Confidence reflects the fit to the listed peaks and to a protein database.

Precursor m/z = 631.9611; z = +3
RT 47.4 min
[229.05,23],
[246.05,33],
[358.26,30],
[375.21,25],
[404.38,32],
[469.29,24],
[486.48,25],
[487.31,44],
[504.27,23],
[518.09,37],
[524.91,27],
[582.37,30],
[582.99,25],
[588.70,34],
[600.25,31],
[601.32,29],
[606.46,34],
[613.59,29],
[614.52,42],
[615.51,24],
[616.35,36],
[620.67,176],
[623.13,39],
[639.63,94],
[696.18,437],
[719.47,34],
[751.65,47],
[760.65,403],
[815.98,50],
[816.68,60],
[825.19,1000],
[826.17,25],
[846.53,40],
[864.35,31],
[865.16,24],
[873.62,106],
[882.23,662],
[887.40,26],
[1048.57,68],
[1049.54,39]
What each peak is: 404.38 [y3]; 606.46 [y5]; 719.47 [y6]; 518.09 [y8²⁺]; 639.63 [y10²⁺]; 696.18 [y11²⁺]; 760.65 [y12²⁺]; 825.19 [y13²⁺]; 882.23 [y14²⁺]; 246.05 [b2]; 375.21 [b3]; 504.27 [b4]; 229.05 [b2-NH3]; 358.26 [b3-NH3]; 600.25 [b5-NH3]
Proposed peptides:
1. MNEEINEEWISDKTR (confidence 99%)
Monoisotopic mass: 1892.8574 Da
Precursor error: +2.1 ppm
Explained intensity: 72%
Cleavages seen: 9 of 14
Measured neutral mass: 1892.861 Da
Residues the ladder does not order: N6-E7, E8-W9, S11-D12, K13-R15

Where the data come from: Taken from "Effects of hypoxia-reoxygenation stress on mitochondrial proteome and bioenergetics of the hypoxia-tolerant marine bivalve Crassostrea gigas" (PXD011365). Taxon: Magallana gigas. Sample details: material: gill mitochondria. Proteins were subjected to digestion with trypsin. The peptide ions were fragmented by CID. Fragments were measured at unit resolution, so match them within 0.5 m/z.